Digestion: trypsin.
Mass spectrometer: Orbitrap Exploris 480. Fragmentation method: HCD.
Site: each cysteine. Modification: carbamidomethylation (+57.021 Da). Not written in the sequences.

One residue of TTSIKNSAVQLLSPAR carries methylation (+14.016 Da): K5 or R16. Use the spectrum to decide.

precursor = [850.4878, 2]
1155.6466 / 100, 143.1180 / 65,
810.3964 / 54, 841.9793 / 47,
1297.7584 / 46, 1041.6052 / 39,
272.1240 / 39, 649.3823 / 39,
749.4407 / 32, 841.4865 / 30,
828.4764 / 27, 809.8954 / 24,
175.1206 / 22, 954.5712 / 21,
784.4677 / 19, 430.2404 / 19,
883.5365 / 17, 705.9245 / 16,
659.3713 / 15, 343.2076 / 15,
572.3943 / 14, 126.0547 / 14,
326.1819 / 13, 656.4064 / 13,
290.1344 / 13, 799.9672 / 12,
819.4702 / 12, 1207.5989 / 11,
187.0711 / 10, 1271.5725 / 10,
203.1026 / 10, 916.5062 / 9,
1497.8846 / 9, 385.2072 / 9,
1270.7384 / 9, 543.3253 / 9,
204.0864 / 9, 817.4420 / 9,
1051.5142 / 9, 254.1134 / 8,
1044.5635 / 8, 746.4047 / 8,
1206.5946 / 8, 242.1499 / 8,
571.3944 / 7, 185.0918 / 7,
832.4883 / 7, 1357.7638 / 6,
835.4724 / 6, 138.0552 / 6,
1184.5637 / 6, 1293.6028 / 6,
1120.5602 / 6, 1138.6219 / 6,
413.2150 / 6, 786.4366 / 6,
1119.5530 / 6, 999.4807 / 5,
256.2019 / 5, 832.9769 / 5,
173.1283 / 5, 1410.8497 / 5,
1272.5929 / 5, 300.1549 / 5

Fits K5, not R16: y1 at 175.1206, y10 at 1041.6052 and y11 at 1155.6466. The site turns out to be K5: TTSIK(+14.02)NSAVQLLSPAR.

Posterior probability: 90%
Ion assignments:
1155.6466 y11
841.9793 parent-NH3(2+)
1297.7584 y12
1041.6052 y10
272.1240 b3-H2O
649.3823 y12(2+)
749.4407 y14(2+)
841.4865 parent-H2O(2+)
175.1206 y1
954.5712 y9
784.4677 y7
430.2404 y4
883.5365 y8
705.9245 y13(2+)
659.3713 b6
343.2076 y3
326.1819 y3-NH3
656.4064 y6
290.1344 b3
799.9672 y15(2+)
203.1026 b2
916.5062 b9
1497.8846 y14
385.2072 b4-H2O
1270.7384 b12
543.3253 y5
817.4420 b8
1044.5635 b10
746.4047 b7
242.1499 internal QL
185.0918 b2-H2O
1357.7638 b13
1138.6219 y11-NH3
413.2150 y4-NH3
256.2019 internal IK(+14.02)
1410.8497 y13